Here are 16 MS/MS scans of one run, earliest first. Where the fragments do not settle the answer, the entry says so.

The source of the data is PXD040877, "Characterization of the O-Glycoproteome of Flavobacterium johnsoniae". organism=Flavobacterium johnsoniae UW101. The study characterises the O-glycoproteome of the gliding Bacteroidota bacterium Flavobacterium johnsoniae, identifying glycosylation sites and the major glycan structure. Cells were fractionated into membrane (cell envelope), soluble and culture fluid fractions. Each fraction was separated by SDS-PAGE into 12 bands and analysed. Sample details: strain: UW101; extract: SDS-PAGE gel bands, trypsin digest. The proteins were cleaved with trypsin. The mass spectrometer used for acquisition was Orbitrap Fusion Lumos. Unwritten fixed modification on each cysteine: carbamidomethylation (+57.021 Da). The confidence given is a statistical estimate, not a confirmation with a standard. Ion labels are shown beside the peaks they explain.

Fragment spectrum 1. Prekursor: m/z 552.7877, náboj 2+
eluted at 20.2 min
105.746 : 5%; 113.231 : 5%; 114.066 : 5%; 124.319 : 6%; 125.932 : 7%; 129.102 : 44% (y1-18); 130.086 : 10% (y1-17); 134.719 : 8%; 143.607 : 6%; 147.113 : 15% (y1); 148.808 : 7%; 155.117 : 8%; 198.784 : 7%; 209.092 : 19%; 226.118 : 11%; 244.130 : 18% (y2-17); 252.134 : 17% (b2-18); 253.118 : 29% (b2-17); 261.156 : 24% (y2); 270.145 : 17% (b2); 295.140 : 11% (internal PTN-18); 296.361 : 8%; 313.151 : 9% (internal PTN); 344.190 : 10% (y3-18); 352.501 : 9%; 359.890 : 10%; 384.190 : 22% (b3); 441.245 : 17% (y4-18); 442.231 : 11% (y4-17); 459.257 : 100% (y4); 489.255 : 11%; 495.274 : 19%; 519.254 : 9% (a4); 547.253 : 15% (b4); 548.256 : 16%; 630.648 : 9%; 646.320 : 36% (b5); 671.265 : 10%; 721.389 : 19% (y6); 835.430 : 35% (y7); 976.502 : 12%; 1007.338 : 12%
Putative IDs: {"(+26)-DKNYVPTNK": "90%"}
Precursor error: -0.2 ppm
Protein's organism: Flavobacterium johnsoniae
Neutral mass: 1103.561 Da

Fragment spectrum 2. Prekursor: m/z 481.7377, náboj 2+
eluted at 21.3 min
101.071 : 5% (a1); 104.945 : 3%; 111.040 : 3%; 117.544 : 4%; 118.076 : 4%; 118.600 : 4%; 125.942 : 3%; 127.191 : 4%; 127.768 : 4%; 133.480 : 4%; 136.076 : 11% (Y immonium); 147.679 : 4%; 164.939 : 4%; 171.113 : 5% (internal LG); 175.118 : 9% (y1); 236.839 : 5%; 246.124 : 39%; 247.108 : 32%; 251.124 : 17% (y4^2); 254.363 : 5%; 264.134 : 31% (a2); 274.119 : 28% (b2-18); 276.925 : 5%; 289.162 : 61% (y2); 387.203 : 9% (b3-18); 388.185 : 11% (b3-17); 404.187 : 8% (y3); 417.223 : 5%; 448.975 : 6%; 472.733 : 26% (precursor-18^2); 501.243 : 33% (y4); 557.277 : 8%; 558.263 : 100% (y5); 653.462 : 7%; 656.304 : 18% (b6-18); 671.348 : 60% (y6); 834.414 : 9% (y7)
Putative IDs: {"QYLGPN(deam)NR": "98%"}
Formula: C41H63N13O14
Precursor error: -0.9 ppm
Protein's organism: Flavobacterium johnsoniae
Neutral mass: 961.461 Da

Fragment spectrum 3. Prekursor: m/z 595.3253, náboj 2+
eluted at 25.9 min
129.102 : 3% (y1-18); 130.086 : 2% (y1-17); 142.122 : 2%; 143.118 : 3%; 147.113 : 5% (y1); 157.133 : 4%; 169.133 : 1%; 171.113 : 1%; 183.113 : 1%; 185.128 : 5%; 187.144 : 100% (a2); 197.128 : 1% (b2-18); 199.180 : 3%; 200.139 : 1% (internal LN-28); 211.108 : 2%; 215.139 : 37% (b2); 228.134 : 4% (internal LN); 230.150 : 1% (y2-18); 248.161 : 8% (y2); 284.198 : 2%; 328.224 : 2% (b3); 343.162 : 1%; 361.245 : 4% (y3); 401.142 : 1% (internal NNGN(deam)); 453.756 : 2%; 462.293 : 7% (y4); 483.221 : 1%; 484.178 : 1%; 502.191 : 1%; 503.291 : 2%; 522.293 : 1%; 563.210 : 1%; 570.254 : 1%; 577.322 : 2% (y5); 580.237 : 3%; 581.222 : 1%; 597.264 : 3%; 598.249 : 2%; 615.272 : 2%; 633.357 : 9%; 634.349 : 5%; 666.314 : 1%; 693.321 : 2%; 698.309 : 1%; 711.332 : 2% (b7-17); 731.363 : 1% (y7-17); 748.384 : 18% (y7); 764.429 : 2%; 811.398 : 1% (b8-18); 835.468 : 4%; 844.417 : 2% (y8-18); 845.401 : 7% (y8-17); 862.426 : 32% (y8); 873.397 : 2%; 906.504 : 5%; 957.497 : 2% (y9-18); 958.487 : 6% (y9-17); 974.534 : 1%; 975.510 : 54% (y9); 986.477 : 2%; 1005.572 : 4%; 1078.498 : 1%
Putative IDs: {"TILNNGN(deam)TITK": "55%", "TILNN(deam)GNTITK": "45%"}
Too few site-determining ions to place the modification firmly.
Protein's organism: Flavobacterium johnsoniae
Neutral mass: 1188.636 Da

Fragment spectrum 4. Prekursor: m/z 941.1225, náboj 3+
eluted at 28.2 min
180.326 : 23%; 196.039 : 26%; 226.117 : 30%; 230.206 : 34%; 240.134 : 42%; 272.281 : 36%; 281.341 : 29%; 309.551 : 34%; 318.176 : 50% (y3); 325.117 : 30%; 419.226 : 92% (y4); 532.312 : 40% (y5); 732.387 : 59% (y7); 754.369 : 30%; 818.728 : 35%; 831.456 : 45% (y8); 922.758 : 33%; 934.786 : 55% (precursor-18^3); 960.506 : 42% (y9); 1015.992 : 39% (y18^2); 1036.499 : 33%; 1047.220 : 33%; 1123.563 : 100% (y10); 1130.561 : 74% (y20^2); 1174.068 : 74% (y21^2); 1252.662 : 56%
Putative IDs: {"EGSSLSKTYGTNNTEKYEVAELTGNK picked at isotope +1": "90%"}
Formula: C119H190N32O47
Protein's organism: Flavobacterium johnsoniae
Neutral mass: 2820.346 Da (M+1 peak)

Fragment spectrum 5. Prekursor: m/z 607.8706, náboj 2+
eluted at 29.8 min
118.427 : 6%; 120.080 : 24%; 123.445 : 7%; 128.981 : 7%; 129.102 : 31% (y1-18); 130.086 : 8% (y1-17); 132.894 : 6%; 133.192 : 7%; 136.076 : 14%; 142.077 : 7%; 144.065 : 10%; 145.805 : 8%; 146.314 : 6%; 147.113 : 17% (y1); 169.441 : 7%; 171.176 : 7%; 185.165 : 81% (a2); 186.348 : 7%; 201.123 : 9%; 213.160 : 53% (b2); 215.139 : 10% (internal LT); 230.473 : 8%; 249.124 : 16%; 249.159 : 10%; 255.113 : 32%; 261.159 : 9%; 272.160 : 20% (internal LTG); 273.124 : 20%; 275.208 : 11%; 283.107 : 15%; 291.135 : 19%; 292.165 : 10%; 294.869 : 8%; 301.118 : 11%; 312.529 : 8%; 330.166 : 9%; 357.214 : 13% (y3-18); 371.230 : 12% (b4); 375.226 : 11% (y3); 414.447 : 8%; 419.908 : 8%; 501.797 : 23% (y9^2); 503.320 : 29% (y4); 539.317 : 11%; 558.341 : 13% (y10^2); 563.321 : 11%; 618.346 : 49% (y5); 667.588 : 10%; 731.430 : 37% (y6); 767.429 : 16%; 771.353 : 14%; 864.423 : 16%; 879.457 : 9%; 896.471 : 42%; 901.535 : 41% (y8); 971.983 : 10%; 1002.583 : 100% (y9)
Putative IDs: {"VLTGLIN(deam)KIDK": "99%"}
Formula: C55H99N13O17
Precursor error: -1.3 ppm
Protein's organism: Flavobacterium johnsoniae
Neutral mass: 1213.727 Da

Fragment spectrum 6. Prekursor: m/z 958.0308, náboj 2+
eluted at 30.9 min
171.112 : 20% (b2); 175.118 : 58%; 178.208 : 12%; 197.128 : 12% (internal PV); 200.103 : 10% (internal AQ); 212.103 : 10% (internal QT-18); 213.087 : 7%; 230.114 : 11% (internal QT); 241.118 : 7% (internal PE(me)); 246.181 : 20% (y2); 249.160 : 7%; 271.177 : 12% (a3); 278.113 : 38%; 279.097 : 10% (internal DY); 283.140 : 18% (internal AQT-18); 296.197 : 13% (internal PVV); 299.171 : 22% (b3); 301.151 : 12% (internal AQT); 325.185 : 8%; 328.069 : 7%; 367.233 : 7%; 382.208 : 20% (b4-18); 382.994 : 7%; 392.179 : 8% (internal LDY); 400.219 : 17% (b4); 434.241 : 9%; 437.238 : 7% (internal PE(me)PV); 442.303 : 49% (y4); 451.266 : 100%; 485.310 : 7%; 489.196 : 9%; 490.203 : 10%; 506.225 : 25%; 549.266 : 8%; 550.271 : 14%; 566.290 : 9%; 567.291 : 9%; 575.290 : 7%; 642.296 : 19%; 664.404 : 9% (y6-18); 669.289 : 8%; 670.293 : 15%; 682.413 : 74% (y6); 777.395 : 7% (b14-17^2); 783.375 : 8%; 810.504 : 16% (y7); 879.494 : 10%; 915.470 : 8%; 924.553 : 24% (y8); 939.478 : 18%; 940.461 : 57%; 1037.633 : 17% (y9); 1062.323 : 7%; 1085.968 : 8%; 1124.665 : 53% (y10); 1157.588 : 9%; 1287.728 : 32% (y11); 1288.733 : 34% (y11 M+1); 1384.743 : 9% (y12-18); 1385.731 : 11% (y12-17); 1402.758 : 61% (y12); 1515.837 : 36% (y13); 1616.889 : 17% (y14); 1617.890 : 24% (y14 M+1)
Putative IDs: {"VAQTLDYSLNKPE(me)PVVK": "90%"}
Formula: C87H143N21O27
Precursor error: +0.4 ppm
Protein's organism: Flavobacterium johnsoniae
Neutral mass: 1914.047 Da

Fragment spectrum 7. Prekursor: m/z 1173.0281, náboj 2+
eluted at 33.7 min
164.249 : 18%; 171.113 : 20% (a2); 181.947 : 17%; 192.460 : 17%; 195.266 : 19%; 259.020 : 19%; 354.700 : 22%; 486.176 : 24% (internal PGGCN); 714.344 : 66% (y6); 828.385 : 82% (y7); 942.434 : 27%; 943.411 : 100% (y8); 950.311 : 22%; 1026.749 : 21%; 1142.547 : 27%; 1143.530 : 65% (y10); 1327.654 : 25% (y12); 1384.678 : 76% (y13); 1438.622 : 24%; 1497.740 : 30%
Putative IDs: {"TPGGCNTCLGAITVN(deam)NSTSYTR": "70%", "TPGGCNTCLGAITVNN(deam)STSYTR": "20%"}
Too few site-determining ions to place the modification firmly.
Protein's organism: Flavobacterium johnsoniae
Neutral mass: 2344.042 Da

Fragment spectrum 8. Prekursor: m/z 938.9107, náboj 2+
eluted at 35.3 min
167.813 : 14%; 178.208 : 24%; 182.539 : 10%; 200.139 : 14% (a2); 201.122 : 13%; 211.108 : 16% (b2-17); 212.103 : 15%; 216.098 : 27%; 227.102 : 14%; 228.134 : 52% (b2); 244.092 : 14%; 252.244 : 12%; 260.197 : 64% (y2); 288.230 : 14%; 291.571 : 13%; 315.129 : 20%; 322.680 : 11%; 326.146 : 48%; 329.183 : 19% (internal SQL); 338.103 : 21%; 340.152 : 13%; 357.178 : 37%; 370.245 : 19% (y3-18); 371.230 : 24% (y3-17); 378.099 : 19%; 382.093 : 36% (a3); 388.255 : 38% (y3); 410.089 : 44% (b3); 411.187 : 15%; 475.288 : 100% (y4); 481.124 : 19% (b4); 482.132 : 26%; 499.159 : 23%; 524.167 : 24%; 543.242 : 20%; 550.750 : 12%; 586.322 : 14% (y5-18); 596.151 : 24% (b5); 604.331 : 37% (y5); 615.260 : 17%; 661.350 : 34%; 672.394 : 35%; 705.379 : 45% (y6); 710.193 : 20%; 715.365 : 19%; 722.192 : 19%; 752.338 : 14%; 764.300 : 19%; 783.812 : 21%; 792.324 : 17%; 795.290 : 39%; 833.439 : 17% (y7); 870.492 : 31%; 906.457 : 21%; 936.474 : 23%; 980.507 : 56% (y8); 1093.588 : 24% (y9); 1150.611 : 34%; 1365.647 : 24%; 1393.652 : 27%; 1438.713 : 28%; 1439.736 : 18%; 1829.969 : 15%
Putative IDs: {"LNEADSTIFQTESQLK and an iron(III) ion in place of three protons (+52.911 Da), position not fixed by the fragments": "90%"}
Protein's organism: Flavobacterium johnsoniae
Neutral mass: 1875.807 Da

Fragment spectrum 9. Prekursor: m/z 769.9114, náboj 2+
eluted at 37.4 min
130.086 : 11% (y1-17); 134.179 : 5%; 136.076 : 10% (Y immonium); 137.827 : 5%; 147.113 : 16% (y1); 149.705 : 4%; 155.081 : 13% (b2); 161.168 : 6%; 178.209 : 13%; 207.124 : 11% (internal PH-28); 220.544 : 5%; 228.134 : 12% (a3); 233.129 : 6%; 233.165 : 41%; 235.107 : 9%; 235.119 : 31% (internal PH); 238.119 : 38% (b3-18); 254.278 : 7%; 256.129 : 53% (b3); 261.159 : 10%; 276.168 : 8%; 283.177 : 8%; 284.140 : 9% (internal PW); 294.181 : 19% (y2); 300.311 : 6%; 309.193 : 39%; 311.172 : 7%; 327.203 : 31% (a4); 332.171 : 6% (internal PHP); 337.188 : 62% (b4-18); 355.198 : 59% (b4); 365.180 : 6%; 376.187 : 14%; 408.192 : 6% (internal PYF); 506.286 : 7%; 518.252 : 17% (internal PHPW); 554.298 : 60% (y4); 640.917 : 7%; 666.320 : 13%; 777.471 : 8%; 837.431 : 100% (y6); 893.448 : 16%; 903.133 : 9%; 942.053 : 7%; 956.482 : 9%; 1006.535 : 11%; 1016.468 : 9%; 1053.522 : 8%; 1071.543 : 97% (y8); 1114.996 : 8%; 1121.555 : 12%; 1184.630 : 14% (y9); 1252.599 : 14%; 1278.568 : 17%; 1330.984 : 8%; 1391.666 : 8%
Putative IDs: {"(+26)-AGTVIPHPWPYFK": "90%"}
Precursor error: +0.0 ppm
Protein's organism: Flavobacterium johnsoniae
Neutral mass: 1537.808 Da

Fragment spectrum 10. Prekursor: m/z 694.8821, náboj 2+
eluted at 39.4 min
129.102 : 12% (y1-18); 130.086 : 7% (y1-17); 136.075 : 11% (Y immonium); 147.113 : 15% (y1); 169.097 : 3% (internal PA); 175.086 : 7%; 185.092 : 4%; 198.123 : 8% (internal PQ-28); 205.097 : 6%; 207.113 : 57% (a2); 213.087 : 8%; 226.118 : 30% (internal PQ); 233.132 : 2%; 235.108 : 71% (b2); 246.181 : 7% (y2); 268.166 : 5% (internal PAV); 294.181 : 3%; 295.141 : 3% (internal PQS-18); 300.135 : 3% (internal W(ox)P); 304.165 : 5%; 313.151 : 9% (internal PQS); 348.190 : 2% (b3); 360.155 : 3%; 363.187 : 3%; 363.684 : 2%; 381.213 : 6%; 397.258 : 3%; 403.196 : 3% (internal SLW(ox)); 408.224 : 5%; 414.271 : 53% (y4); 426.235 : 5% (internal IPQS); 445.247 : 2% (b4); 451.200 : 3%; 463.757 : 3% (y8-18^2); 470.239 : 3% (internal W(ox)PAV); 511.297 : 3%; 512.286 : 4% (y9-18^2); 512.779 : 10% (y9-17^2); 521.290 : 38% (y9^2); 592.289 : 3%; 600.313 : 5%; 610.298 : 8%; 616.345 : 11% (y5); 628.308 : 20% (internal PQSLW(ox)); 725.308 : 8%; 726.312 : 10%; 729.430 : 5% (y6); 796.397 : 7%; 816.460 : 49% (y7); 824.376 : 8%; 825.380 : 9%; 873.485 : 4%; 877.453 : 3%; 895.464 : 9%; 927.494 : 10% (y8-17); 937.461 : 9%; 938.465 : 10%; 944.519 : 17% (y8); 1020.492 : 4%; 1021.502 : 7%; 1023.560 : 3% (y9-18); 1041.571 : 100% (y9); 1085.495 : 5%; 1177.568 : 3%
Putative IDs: {"AYIPQSLW(ox)PAVK": "75%"}
Neutral mass: 1387.750 Da

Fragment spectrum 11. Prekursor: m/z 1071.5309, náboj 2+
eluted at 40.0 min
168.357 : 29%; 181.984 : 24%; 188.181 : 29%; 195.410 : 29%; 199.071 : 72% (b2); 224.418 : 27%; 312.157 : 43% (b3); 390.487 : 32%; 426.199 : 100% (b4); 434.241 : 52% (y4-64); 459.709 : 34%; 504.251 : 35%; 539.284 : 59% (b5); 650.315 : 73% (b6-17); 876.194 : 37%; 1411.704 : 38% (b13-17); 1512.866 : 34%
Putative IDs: {"(+26)-DGLNLQGTNKITFTDFGM(ox)K": "40%"}
Neutral mass: 2141.047 Da

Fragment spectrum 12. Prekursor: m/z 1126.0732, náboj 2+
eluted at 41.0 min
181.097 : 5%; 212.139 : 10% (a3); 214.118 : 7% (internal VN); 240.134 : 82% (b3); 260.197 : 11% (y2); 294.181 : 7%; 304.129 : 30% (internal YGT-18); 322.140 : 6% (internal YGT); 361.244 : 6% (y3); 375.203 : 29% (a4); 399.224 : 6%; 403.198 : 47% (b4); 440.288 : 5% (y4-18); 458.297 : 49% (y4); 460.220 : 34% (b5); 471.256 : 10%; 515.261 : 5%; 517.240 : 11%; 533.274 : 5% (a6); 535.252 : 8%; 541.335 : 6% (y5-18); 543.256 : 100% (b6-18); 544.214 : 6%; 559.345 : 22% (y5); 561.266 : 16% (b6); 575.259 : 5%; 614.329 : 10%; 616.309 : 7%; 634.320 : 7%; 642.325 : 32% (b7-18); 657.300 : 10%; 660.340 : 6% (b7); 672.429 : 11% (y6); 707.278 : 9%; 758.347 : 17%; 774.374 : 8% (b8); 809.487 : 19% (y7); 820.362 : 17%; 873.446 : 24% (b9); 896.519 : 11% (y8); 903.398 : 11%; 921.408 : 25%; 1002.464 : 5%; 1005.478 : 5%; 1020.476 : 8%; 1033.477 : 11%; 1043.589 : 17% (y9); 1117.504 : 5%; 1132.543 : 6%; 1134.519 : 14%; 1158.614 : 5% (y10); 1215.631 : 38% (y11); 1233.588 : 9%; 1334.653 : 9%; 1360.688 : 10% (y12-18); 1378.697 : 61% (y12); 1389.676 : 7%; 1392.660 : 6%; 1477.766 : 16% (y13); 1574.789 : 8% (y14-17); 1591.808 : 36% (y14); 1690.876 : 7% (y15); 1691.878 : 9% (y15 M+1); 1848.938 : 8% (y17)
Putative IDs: {"(+26)-GGVYGTVNVYGDFSHLTPTIK": "90%"}
Precursor error: -0.1 ppm
Protein's organism: Flavobacterium johnsoniae
Neutral mass: 2250.132 Da

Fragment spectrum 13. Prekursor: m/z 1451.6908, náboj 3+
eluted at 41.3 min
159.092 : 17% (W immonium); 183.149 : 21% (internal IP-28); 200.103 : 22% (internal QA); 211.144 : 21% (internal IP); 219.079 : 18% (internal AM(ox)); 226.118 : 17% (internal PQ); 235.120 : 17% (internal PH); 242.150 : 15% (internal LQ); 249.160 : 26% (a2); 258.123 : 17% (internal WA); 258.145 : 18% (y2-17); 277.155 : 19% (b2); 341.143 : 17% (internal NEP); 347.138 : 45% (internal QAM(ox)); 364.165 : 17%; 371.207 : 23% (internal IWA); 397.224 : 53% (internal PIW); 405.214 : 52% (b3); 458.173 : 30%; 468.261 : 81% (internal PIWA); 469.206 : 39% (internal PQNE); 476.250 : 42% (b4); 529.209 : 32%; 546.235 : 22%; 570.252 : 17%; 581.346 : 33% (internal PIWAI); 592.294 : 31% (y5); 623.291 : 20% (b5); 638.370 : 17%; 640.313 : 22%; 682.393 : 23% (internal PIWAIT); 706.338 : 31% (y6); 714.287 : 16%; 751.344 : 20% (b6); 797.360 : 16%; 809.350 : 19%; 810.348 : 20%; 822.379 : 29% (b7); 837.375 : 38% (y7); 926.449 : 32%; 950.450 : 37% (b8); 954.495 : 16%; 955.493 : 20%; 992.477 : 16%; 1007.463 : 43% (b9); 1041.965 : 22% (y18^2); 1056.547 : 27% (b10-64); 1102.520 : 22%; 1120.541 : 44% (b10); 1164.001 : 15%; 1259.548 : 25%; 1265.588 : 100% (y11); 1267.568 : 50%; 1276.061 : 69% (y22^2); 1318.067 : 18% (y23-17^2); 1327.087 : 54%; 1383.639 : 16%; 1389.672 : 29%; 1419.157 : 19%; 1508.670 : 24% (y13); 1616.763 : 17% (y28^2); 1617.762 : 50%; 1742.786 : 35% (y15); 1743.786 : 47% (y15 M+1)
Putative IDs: {"YLQAM(ox)QAQGIPIWAITPQNEPENPHNEPSMLMNSTEQK picked at isotope +1": "90%"}
Formula: C188H291N51O62S3
Protein's organism: Flavobacterium johnsoniae
Neutral mass: 4352.051 Da (M+1 peak)

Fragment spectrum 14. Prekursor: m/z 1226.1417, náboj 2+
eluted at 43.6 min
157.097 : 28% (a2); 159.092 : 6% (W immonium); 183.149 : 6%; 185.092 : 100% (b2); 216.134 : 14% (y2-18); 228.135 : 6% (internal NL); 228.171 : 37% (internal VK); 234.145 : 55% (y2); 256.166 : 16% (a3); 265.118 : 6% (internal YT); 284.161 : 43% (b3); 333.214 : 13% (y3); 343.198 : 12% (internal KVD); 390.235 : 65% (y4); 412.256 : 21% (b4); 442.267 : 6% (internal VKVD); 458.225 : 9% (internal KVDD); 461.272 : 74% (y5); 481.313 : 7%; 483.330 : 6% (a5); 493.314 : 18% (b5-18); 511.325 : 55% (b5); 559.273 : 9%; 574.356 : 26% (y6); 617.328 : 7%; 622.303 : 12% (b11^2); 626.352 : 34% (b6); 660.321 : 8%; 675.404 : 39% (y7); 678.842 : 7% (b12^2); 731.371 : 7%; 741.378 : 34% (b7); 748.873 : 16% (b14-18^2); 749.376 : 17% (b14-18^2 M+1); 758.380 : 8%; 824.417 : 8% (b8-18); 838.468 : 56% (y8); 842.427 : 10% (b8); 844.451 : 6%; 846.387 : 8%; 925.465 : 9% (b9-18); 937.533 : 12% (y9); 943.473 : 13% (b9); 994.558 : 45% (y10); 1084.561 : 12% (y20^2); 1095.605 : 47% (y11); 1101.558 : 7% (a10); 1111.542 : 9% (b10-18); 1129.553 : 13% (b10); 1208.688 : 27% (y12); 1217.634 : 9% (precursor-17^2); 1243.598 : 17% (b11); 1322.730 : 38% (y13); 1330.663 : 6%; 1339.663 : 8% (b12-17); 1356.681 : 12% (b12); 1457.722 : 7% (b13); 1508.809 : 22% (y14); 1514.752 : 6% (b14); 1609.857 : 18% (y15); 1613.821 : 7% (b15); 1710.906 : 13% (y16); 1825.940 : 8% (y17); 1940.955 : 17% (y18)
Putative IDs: {"(+26)-SAVKVDDTTWNLTGVYTIAGVSK": "80%"}
Neutral mass: 2450.269 Da

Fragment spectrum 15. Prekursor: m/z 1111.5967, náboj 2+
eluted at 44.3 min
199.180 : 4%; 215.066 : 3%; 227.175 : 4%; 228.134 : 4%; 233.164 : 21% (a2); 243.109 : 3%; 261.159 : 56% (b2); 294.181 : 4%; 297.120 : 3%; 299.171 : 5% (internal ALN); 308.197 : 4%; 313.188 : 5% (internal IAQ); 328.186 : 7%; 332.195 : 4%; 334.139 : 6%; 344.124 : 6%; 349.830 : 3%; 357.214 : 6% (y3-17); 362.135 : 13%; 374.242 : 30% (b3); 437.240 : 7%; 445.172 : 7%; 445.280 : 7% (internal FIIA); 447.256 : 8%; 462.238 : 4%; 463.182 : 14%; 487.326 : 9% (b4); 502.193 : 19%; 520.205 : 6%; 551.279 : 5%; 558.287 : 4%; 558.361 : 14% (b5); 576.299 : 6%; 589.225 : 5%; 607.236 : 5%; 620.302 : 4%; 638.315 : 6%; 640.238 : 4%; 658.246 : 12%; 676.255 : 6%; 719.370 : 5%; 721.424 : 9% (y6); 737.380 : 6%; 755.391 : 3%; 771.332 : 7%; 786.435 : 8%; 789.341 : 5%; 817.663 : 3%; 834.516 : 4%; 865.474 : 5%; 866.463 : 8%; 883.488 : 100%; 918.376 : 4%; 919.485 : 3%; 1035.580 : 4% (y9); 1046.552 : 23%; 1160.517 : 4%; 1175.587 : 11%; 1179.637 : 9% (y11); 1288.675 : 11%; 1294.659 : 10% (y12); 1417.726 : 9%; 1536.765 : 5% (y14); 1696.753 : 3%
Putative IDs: {"LFIIAQNQN(deam)GSSNLYALNIK": "85%"}
Formula: C100H160N26O31
Precursor error: +2.1 ppm
Protein's organism: Flavobacterium johnsoniae
Neutral mass: 2221.179 Da

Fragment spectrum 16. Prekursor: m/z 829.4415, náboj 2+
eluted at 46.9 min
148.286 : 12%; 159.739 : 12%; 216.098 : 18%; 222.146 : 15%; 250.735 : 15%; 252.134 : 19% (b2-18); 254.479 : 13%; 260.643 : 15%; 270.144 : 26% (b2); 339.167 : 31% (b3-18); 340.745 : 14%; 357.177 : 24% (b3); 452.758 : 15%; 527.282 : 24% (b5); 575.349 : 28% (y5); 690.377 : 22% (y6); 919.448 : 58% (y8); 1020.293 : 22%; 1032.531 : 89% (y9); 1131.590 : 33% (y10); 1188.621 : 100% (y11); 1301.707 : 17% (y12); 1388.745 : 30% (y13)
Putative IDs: {"(ac)-LNSLGVLNDDISSLR": "80%"}
Neutral mass: 1656.868 Da